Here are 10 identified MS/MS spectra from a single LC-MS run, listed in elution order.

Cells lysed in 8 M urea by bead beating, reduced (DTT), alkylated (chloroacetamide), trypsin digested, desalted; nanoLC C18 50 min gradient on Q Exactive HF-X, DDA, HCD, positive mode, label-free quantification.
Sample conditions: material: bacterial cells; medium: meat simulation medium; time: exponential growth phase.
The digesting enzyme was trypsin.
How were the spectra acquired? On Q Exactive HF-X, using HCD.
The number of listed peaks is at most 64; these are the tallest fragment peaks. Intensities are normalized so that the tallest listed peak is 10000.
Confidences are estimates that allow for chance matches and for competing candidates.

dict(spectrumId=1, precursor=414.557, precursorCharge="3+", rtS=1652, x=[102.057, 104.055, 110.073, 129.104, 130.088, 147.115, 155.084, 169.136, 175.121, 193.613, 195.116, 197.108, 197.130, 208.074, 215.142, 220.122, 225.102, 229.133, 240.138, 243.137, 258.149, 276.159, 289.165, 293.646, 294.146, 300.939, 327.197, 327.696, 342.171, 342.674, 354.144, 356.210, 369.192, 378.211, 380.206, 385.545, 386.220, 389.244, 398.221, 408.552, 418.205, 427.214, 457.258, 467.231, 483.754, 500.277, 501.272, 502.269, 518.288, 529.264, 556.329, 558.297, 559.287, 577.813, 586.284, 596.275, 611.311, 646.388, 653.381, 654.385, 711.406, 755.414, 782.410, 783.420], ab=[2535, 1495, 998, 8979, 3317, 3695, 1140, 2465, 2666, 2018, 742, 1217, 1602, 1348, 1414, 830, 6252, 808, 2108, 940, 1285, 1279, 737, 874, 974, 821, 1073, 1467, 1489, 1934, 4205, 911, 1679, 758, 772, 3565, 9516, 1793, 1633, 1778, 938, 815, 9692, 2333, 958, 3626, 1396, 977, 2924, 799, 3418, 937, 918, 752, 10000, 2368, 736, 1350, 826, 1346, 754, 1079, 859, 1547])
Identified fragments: {"102.057": "immonium E", "110.073": "immonium H", "129.104": "y1-18", "130.088": "y1-17", "147.115": "y1", "197.108": "a2", "225.102": "b2", "258.149": "y2-18", "276.159": "y2", "354.144": "b3", "385.545": "y9(3+)", "389.244": "y3", "408.552": "precursor-18(3+)", "418.205": "b7-18(2+)", "427.214": "b7(2+)", "467.231": "b4", "483.754": "b8(2+)", "500.277": "y4-18", "518.288": "y4", "577.813": "y9(2+)", "596.275": "b5", "646.388": "y5"}
Proposed peptide: SHEIEKELEK
Confidence: near certain
Not ruled out: -
Further peaks fit a co-eluting peptide: RPGSMGPVAPNR/3 at m/z 413.56, with y1 175.121, y2 289.165, y3 386.220, b4 398.221, y4 457.258, b5 529.264, y5 556.329, b6 586.284, y6 653.381, b8 782.410

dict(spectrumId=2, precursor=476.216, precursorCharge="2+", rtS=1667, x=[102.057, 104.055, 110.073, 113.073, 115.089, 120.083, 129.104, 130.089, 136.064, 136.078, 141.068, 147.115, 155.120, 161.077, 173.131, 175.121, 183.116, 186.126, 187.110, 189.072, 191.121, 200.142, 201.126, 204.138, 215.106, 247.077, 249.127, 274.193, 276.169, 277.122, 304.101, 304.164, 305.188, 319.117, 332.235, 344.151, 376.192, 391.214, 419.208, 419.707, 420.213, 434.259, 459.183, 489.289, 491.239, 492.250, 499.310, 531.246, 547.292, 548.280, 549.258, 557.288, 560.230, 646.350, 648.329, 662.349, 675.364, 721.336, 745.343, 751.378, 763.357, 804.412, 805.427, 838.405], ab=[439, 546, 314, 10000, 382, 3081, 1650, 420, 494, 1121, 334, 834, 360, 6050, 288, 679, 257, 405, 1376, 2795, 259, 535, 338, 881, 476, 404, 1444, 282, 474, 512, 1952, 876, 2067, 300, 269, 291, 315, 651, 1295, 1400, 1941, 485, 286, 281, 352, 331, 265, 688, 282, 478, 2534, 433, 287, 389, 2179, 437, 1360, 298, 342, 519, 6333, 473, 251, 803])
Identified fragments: {"102.057": "immonium E", "104.055": "immonium M", "129.104": "y1-18", "130.089": "y1-17", "147.115": "y1", "161.077": "a2", "186.126": "y2-18", "187.110": "y2-17", "189.072": "b2", "204.138": "y2", "215.106": "internal DV", "247.077": "internal MD", "304.101": "b3", "305.188": "y3", "344.151": "internal DVE", "420.213": "y4", "531.246": "y5-18", "549.258": "y5", "648.329": "y6", "745.343": "y7-18", "763.357": "y7"}
Proposed peptide: GMDVEDTGK
Confidence: near certain
Not ruled out: -

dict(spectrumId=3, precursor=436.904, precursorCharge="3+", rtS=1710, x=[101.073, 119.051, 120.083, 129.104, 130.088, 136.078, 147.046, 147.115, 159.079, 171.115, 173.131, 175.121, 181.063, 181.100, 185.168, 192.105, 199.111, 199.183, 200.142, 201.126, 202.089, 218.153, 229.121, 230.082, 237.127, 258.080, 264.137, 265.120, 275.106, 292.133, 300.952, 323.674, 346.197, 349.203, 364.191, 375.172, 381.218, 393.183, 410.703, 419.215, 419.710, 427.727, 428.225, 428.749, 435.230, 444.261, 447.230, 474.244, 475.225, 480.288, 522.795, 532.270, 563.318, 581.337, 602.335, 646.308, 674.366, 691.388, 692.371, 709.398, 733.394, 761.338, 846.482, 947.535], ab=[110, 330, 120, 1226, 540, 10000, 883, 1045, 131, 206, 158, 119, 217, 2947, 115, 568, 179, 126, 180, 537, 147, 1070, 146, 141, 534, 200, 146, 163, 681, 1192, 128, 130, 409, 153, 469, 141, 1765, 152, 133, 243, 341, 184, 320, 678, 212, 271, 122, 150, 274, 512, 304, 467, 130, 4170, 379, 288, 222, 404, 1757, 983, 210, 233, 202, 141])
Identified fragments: {"129.104": "y1-18", "130.088": "y1-17", "136.078": "immonium Y", "147.115": "y1", "237.127": "a2", "265.120": "b2", "522.795": "y9(2+)", "733.394": "y6", "846.482": "y7", "947.535": "y8"}
Proposed peptide: YTPTLTENNKK
Confidence: very likely
Not ruled out: -
Further peaks fit a co-eluting peptide: YQTVYAK/2 at m/z 436.74, with y2 218.153, b2 292.133, y3 381.218, b3 393.183, y4 480.288, y5 581.337, y6 709.398

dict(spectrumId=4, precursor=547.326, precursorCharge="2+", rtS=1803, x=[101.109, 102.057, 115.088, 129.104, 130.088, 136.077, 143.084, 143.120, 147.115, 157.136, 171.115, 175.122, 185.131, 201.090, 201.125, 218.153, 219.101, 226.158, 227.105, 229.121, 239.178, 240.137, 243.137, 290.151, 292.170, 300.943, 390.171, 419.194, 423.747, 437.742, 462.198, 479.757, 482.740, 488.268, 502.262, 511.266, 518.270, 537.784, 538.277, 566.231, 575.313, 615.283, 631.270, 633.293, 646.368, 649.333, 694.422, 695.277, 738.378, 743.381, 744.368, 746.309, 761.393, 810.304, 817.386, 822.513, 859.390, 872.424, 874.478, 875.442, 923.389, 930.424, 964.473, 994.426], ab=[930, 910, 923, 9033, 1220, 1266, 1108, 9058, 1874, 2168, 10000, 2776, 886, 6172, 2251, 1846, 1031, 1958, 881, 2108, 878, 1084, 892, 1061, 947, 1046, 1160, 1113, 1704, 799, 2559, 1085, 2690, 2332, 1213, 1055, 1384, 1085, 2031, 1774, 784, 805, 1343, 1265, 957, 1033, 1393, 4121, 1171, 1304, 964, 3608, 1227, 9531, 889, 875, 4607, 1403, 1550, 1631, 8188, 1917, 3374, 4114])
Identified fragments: {"101.109": "immonium K", "102.057": "immonium E", "115.088": "a2", "129.104": "y1-18", "130.088": "y1-17", "136.077": "immonium Y", "143.084": "b2", "147.115": "y1", "201.125": "y2-17", "218.153": "y2", "694.422": "y6", "822.513": "y7"}
Proposed peptide: AAEKLTYVAK
Confidence: very likely
Not ruled out: -
Further peaks fit a co-eluting peptide: KPEYKDIEA/2 at m/z 546.79, with y2 219.101, b2 226.158, b4 518.270, y5 575.313, b5 646.368, y6 738.378, b6 761.393, b7 874.478, y8 964.473

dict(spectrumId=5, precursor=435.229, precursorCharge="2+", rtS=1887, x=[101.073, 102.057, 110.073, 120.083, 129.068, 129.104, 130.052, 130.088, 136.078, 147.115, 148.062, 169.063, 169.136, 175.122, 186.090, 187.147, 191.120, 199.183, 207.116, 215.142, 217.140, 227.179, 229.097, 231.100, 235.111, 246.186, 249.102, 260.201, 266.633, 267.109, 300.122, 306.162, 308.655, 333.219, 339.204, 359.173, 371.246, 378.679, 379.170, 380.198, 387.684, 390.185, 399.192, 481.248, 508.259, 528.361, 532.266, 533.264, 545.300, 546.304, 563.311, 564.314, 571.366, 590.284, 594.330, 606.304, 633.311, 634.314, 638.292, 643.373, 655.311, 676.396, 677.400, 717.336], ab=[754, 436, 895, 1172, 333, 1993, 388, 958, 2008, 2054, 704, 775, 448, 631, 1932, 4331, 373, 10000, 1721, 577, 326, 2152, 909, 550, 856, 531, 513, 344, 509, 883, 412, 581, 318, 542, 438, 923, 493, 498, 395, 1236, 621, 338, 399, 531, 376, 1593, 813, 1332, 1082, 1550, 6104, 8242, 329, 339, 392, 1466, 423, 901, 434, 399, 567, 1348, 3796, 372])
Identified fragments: {"101.073": "immonium Q", "102.057": "immonium E", "110.073": "immonium H", "130.052": "y1-18", "148.062": "y1", "187.147": "a2", "215.142": "b2", "481.248": "b4", "508.259": "y4-18", "594.330": "b5", "638.292": "y5-17", "655.311": "y5"}
Proposed peptide: TLEHIQE
Confidence: very likely
Not ruled out: -

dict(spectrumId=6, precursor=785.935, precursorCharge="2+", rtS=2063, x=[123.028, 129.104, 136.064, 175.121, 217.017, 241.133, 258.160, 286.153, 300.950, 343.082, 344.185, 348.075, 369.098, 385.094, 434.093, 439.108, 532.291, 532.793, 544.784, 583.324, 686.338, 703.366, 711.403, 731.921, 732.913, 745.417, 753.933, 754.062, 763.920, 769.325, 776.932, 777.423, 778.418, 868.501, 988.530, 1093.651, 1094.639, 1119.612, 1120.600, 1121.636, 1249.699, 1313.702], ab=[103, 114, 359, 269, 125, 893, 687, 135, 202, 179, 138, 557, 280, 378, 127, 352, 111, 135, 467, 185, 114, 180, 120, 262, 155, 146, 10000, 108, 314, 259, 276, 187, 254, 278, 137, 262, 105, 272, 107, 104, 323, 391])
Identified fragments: {"175.121": "y1", "241.133": "b2-17", "258.160": "b2", "286.153": "y2-17", "583.324": "b5", "686.338": "y6-17", "703.366": "y6", "753.933": "precursor-64(2+)", "776.932": "precursor-18(2+)", "777.423": "precursor-17(2+)", "868.501": "b8", "988.530": "y9", "1093.651": "a11", "1121.636": "b11", "1249.699": "y12-64", "1313.702": "y12"}
Proposed peptide: TRPVETLAPGVM[+15.9949]QR
Confidence: very likely
Not ruled out: -

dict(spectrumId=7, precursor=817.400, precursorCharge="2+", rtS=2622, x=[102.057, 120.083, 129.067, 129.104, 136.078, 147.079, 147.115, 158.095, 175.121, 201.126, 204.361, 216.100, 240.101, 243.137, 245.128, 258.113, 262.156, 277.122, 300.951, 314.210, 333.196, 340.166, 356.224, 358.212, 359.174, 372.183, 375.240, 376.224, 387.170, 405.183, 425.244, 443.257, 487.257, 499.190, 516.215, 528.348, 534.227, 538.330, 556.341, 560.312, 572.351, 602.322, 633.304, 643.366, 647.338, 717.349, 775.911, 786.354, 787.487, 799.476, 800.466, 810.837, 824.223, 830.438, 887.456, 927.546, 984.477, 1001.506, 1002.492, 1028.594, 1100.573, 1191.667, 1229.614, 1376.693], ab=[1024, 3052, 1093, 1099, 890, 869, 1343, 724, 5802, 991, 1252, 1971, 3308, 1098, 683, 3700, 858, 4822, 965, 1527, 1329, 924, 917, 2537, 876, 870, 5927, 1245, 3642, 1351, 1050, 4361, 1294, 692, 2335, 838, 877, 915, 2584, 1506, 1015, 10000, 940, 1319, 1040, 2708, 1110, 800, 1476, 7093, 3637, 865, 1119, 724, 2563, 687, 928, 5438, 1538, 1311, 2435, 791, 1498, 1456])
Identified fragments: {"102.057": "a1", "120.083": "immonium F", "129.104": "y1-18", "147.115": "y1", "240.101": "b2-18", "258.113": "b2", "277.122": "internal FE", "358.212": "y3-18", "376.224": "y3", "387.170": "b3-18", "405.183": "b3", "487.257": "y4-18", "516.215": "b4-18", "534.227": "b4", "602.322": "y5", "633.304": "b5", "717.349": "y6", "786.354": "b7-18", "830.438": "y7", "887.456": "y8", "984.477": "y9-17", "1001.506": "y9", "1100.573": "y10", "1229.614": "y11", "1376.693": "y12"}
Proposed peptide: EQFEVNGIDPETQK
Confidence: near certain
Not ruled out: -

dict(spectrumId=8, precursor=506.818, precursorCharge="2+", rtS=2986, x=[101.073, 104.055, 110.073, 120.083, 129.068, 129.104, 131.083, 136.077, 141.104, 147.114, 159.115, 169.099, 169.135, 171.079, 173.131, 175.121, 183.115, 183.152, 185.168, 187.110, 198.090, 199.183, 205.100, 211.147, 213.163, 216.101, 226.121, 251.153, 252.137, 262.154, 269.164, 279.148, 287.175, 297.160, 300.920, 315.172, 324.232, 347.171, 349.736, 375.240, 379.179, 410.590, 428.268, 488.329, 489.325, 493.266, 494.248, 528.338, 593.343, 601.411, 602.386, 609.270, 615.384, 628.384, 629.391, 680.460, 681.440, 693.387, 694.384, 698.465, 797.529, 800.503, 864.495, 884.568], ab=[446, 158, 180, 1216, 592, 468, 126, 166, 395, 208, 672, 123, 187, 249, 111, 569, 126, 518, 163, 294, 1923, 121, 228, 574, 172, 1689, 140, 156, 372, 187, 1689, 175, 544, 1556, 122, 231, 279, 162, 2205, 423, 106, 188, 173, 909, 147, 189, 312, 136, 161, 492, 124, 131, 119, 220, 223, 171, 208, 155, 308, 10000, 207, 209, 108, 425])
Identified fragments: {"101.073": "a2", "129.068": "b2", "159.115": "internal SV-28", "169.099": "internal SV-18", "175.121": "y1", "183.152": "internal PL-28", "187.110": "internal SV", "198.090": "b3-18", "211.147": "internal PL", "216.101": "b3", "262.154": "y2", "287.175": "a4", "297.160": "b4-18", "315.172": "b4", "324.232": "internal PLI", "349.736": "y6(2+)", "375.240": "y3", "488.329": "y4", "601.411": "y5", "680.460": "y6-18", "681.440": "y6-17", "698.465": "y6", "797.529": "y7", "884.568": "y8"}
Proposed peptide: GASVPLILSR
Confidence: near certain
Not ruled out: -

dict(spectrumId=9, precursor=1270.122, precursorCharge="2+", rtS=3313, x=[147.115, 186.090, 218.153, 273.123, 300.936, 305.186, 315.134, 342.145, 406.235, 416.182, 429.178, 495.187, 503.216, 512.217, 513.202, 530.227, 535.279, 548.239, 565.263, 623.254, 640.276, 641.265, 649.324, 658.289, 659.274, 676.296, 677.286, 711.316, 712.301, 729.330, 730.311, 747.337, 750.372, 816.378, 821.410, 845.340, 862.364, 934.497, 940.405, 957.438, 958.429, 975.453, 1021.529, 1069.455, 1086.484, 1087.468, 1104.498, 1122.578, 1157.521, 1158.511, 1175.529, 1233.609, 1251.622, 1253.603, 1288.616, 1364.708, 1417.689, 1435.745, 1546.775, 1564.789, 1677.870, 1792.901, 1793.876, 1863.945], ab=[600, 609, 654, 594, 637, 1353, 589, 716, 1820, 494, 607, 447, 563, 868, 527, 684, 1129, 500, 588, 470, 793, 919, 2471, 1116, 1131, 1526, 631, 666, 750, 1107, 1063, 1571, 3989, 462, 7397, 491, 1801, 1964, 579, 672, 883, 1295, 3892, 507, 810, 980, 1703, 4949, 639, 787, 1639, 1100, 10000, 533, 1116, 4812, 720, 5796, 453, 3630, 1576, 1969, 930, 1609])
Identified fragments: {"147.115": "y1", "186.090": "b2", "218.153": "y2", "273.123": "b3", "305.186": "y3", "315.134": "internal QAD", "342.145": "b4-18", "406.235": "y4", "416.182": "internal TQAD", "429.178": "b5-18", "530.227": "b6-18", "535.279": "y5", "548.239": "b6", "649.324": "y6", "658.289": "b7-18", "659.274": "b7-17", "676.296": "b7", "729.330": "b8-18", "730.311": "b8-17", "747.337": "b8", "750.372": "y7", "821.410": "y8", "845.340": "b9-17", "862.364": "b9", "934.497": "y9", "957.438": "b10-18", "958.429": "b10-17", "975.453": "b10", "1021.529": "y10", "1086.484": "b11-18", "1087.468": "b11-17", "1104.498": "b11", "1122.578": "y11", "1157.521": "b12-18", "1158.511": "b12-17", "1175.529": "b12", "1233.609": "y12-18", "1251.622": "y12", "1288.616": "b13", "1364.708": "y13", "1435.745": "y14", "1546.775": "y15-18", "1564.789": "y15", "1677.870": "y16", "1792.901": "y17", "1863.945": "y18"}
Proposed peptide: ANSSSTQADLEAIETSIATNETSAK
Confidence: near certain
Not ruled out: -

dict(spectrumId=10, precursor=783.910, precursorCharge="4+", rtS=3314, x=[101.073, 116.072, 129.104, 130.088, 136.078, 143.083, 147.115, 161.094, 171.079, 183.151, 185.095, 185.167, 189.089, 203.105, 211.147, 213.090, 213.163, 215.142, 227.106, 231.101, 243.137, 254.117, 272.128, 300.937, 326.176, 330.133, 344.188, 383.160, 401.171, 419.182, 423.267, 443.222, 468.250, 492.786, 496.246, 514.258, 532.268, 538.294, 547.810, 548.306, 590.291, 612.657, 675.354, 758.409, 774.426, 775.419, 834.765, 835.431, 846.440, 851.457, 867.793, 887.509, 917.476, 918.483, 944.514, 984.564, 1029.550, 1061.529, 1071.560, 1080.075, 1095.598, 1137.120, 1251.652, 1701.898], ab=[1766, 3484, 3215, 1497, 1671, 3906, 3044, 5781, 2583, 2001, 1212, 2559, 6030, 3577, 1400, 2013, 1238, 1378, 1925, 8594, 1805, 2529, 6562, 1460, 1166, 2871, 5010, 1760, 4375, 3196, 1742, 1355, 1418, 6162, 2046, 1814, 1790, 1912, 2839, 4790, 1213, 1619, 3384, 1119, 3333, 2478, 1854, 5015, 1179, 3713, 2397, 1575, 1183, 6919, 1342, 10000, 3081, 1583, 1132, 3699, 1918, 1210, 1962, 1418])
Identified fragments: {"101.073": "immonium Q", "129.104": "y1-18", "130.088": "y1-17", "136.078": "immonium Y", "147.115": "y1", "161.094": "a2", "171.079": "b2-18", "183.151": "internal PL-28", "185.095": "internal TT-18", "185.167": "internal LV-28", "189.089": "b2", "203.105": "internal TT", "211.147": "internal PL", "213.090": "internal TE-18", "213.163": "internal LV", "215.142": "internal LT", "231.101": "internal TE", "243.137": "internal EL", "272.128": "b3-18", "326.176": "internal TEL-18", "330.133": "internal VDD", "344.188": "internal TEL", "401.171": "b4-18", "419.182": "b4", "423.267": "y3", "443.222": "internal LVDD", "492.786": "y8(2+)", "514.258": "b5-18", "532.268": "b5", "538.294": "y4", "547.810": "y9-18(2+)", "548.306": "y9-17(2+)", "590.291": "internal PLYTD", "675.354": "y5", "774.426": "y6", "834.765": "y22(3+)", "851.457": "y14(2+)", "867.793": "y23(3+)", "887.509": "y7", "984.564": "y8", "1029.550": "y18(2+)", "1071.560": "y19-17(2+)", "1080.075": "y19(2+)", "1095.598": "y9-17", "1251.652": "y22(2+)", "1701.898": "y14"}
Proposed peptide: STTELVDDLTGNGKPLYTDQPIVHDYLK
Confidence: near certain
Not ruled out: -